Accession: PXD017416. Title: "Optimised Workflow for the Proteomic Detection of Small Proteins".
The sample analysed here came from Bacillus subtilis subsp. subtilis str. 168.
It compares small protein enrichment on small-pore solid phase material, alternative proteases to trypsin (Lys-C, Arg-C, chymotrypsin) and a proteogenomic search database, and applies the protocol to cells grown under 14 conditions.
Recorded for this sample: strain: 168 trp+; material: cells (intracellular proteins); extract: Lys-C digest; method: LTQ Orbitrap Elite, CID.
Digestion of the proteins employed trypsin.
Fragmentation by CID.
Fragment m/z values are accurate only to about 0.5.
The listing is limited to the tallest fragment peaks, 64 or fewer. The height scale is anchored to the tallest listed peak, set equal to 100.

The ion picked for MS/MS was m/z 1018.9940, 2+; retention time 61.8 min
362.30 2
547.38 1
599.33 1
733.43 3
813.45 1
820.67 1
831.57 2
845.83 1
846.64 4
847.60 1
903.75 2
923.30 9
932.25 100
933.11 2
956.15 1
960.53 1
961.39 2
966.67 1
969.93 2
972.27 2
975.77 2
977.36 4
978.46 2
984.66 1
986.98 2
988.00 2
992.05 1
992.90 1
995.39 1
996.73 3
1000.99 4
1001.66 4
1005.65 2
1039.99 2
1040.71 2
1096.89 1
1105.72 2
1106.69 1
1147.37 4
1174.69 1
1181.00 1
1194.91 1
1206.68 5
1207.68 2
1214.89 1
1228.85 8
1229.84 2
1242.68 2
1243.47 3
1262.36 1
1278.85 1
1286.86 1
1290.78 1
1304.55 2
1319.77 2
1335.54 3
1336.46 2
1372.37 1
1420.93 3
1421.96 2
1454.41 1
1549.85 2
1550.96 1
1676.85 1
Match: SSPN[+0.9840]TETLTQMIEEISQK (confidence 0.75)
Precursor neutral mass: 2035.973 Da
Explained peaks: 733.43 -> y6 | 846.64 -> y7 | 847.60 -> y7+i | 923.30 -> y16-H2O(2+) | 932.25 -> y16(2+) | 977.36 -> y8 | 978.46 -> y8+i | 1105.72 -> y9 | 1106.69 -> y9+i | 1206.68 -> y10 | 1207.68 -> y10+i | 1319.77 -> y11 | 1420.93 -> y12 | 1421.96 -> y12+i | 1549.85 -> y13 | 1550.96 -> y13+i